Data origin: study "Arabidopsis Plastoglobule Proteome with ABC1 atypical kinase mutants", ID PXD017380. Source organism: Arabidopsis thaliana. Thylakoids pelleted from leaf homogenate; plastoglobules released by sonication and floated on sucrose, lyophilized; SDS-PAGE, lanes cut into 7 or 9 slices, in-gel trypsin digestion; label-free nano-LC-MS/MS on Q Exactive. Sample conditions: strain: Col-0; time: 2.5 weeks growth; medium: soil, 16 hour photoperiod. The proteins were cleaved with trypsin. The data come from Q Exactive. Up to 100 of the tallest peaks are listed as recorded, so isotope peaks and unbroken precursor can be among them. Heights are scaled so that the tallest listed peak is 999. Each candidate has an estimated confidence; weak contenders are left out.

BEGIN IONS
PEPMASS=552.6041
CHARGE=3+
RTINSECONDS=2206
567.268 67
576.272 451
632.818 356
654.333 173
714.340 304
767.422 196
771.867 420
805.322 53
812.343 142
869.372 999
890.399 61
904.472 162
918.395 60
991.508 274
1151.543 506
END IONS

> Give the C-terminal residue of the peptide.
That is lysine (K).

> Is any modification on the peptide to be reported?
Modified: yes (carbamidomethylation on C5 and carbamidomethylation on C9).

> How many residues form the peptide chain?
13 residues.

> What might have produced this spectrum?
- IDYLC[Carbamidomethyl]SHLC[Carbamidomethyl]FLSK, probability 0.99

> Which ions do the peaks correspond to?
1151.543 y9
576.272 y9²⁺
771.867 y12²⁺
632.818 y10²⁺
714.340 y11²⁺
991.508 y8
767.422 y6
654.333 y5
904.472 y7
567.268 y9-H2O²⁺

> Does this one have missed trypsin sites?
No.

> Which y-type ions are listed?
y5, y6, y7, y8, y9, y10, y11 and y12.

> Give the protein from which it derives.
Myrosinase 1 (TGG1, P37702), residues 441 to 453 (shared; other genes: 3).

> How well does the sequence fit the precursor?
That is an error of +3.5 ppm, since the calculated m/z is 552.6022.